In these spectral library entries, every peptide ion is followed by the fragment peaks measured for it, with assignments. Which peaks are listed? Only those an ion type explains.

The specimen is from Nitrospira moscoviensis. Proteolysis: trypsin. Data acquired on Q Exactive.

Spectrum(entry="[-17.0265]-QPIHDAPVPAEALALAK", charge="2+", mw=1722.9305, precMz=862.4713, peak_mz=[574.257,841.412,298.138,645.298,147.112,129.101,1079.636,369.175,218.148,431.237,883.525,459.232,253.091,553.292,742.356,1209.592,617.300,569.775,749.418,169.096,605.296,331.233,469.736,402.270,185.127,324.129,251.147,256.165], intensity=[1000,765,494,423,341,279,263,262,240,239,228,198,181,161,160,159,155,140,135,131,127,118,103,92,88,82,72,68], ann=["b5+","b8+","internal-PAE","b6+","y1+","y1-H2O+","y11+","internal-PAEA","y2+","a4+","y9+","b4+","internal-HD","internal-PAEALA","b7+","b12+","a6+","b11++","y15-H2O++","internal-AP","b12++","y3+","b9++","y4+","internal-AL","internal-HDA","internal-IH","internal-ALA"])
Certainty: 99%

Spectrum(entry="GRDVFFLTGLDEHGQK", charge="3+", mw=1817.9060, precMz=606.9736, peak_mz=[129.102,722.359,575.292,694.367,883.430,147.112,984.467,713.322,835.444,469.251,130.085,807.446,332.191,428.225,362.208,580.284,993.512], intensity=[1000,860,762,433,414,369,340,284,216,213,185,184,170,133,130,107,100], ann=["y1-H2O+","b6+","b5+","a6+","y8+","y1+","y9+","y6+","b7+","y4+","y1-NH3+","a7+","y3+","b4+","internal-FLT","y5-H2O+","b9+"])
Certainty: 99%